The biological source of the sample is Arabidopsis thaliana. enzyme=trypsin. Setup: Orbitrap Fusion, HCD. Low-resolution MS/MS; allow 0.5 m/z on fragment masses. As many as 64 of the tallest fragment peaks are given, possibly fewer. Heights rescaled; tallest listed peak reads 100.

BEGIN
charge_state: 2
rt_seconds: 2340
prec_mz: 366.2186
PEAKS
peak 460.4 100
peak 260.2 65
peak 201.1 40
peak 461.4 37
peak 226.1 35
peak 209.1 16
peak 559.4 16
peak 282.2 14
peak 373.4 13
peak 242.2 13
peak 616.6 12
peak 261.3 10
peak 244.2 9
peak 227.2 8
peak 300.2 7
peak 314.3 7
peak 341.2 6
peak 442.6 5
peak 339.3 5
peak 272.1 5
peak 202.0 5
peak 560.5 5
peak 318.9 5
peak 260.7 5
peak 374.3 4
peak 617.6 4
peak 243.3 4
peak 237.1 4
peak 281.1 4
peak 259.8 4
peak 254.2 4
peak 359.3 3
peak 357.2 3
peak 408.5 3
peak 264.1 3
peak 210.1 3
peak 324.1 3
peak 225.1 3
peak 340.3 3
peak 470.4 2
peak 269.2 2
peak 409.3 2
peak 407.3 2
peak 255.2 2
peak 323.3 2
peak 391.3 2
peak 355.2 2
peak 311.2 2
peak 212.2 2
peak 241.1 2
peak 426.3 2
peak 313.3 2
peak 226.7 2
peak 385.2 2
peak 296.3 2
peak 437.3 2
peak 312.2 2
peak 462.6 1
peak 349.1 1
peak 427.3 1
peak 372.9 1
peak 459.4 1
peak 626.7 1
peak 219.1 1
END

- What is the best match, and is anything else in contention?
  DGVSLLK
How sure: high

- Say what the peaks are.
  [(242.2, "y2-H2O"), (244.2, "a3"), (254.2, "b3-H2O"), (260.2, "y2"), (272.1, "b3"), (341.2, "b4-H2O"), (359.3, "b4"), (373.4, "y3"), (374.3, "y3 isotope"), (460.4, "y4"), (461.4, "y4 isotope"), (559.4, "y5"), (560.5, "y5 isotope"), (616.6, "y6"), (617.6, "y6 isotope")]

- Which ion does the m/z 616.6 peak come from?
  The peak at m/z 616.6 belongs to y6, i.e. the last 6 residues (GVSLLK), charge 1+.

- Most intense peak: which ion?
  The peak at m/z 460.4 comes from y4, that is, the last 4 residues (SLLK), charge 1+.

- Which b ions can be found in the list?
  b3 and b4.

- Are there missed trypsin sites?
  Zero missed sites.